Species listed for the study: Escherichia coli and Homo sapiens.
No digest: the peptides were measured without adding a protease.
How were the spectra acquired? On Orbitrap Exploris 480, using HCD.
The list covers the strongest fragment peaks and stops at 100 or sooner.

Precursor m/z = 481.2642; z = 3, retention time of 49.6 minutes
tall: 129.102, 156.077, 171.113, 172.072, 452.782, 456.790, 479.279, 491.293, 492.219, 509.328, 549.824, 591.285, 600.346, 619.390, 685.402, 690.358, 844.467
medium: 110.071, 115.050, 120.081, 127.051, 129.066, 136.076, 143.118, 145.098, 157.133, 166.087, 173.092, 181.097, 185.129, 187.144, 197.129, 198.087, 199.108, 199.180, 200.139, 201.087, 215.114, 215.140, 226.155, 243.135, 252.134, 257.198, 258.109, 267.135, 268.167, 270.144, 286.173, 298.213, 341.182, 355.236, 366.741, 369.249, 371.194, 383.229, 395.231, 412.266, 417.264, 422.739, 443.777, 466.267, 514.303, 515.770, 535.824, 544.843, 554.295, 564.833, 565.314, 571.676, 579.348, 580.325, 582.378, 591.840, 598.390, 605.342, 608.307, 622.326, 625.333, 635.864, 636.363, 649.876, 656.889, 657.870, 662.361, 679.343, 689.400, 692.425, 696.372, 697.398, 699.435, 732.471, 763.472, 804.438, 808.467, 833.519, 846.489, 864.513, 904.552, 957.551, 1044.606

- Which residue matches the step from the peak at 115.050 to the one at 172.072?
  Gap: 57.022 | Match: glycine (G) | Residue mass: 57.021

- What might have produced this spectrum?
  1) GGGAELLFDGIKKH (99%)

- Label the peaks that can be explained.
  {"156.077": "y1", "412.266": "y3", "582.378": "y5", "697.398": "y6", "844.467": "y7", "422.739": "y7^2+", "957.551": "y8", "479.279": "y8^2+", "535.824": "y9^2+", "600.346": "y10^2+", "635.864": "y11^2+", "115.050": "b2", "172.072": "b3", "258.109": "int GAE", "371.194": "int GAEL", "110.071": "immonium H", "120.081": "immonium F", "636.363": "y11^2+ isotope"}

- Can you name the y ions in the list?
  y1, y3, y5, y6, y7, y8, y9, y10 and y11.

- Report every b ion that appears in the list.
  b2 and b3.

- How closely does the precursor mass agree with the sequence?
  -1.2 ppm, based on a calculated m/z of 481.2648.